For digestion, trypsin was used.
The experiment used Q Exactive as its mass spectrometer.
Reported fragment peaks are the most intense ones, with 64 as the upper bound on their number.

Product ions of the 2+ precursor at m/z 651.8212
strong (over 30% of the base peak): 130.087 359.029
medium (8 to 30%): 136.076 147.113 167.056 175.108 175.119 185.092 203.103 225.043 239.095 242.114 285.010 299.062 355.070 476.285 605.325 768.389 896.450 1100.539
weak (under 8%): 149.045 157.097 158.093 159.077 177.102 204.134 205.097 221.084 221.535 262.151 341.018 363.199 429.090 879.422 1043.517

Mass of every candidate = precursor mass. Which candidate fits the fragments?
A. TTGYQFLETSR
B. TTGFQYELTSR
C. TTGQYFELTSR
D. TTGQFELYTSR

TTGFQYELTSR, labeled B. Compare the matched b and y ions: 7 for A, 10 for B, 8 for C and 7 for D.

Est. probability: 0.99
What each peak is: 768.389 is y6 | 175.108 is a2 | 1100.539 is y9 | 175.119 is y1 | 242.114 is b3-H2O | 896.450 is y7 | 476.285 is y4 | 203.103 is b2 | 185.092 is b2-H2O | 605.325 is y5 | 136.076 is imm. Y | 363.199 is y3 | 879.422 is y7-NH3 | 262.151 is y2 | 158.093 is y1-NH3 | 1043.517 is y8